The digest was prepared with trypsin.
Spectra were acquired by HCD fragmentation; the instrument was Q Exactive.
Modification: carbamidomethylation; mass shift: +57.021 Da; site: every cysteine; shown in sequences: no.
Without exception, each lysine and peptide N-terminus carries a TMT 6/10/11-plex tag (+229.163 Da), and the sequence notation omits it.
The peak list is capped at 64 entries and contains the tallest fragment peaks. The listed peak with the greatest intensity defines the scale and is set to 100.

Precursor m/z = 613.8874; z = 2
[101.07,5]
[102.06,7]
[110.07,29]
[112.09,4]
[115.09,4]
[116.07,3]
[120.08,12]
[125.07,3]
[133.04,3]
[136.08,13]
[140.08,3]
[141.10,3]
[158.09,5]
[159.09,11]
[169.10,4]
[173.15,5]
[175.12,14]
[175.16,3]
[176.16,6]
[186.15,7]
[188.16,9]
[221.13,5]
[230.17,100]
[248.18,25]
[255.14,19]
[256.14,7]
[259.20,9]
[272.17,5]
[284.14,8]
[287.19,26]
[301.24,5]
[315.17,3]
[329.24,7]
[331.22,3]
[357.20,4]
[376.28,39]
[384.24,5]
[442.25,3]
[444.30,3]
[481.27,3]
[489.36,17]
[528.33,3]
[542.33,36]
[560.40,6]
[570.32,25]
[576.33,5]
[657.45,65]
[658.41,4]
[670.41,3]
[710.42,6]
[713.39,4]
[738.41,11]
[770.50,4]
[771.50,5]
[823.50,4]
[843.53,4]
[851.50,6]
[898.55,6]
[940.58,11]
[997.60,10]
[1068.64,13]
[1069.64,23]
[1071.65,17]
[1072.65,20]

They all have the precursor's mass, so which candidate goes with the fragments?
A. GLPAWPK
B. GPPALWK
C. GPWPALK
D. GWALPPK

Chosen: C (GPWPALK).

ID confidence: almost certain
Fragment ions:
| m/z | ion |
|---|---|
| 159.09 | immonium W |
| 230.17 | tag ion |
| 259.20 | a1+ |
| 287.19 | b1+ |
| 376.28 | y1+ |
| 384.24 | b2+ |
| 489.36 | y2+ |
| 542.33 | a3+ |
| 560.40 | y3+ |
| 570.32 | b3+ |
| 657.45 | y4+ |
| 710.42 | a5+ |
| 738.41 | b5+ |
| 823.50 | a6+ |
| 843.53 | y5+ |
| 851.50 | b6+ |
| 940.58 | y6+ |